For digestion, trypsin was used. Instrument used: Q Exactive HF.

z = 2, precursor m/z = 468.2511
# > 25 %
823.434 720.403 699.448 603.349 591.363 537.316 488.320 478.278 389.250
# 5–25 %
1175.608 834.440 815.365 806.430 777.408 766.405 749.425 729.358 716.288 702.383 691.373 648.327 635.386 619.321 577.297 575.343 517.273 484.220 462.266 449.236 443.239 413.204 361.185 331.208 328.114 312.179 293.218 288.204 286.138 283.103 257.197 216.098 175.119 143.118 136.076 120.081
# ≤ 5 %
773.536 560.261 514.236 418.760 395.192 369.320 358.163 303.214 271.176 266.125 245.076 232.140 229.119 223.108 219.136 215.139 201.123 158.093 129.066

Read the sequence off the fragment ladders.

The uncharged mass of the precursor at m/z 468.2511 (2+) is 934.488 Da.

For the y series, read from the C-terminus and start from water plus a proton (19.018):
y1 175.119: +156.101 = R
y2 232.140: +57.021 = G
y3 331.208: +99.068 = V
y4 478.278: +147.070 = F
y5 591.363: +113.085 = L/I
y6 720.403: +129.040 = E
y7 834.440: +114.037 = N
Gap from the last y ion to MH+: 101.05 = T

The match is the peptide TNELFVGR. Its calculated mass is 934.487 Da. Caveat: nothing in these steps tells L from I.

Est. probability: 99%
Matched peaks: {"175.119": "y1", "232.140": "y2", "331.208": "y3", "478.278": "y4", "591.363": "y5", "720.403": "y6", "834.440": "y7", "216.098": "b2", "158.093": "y1-NH3", "328.114": "b3-NH3", "120.081": "imm F"}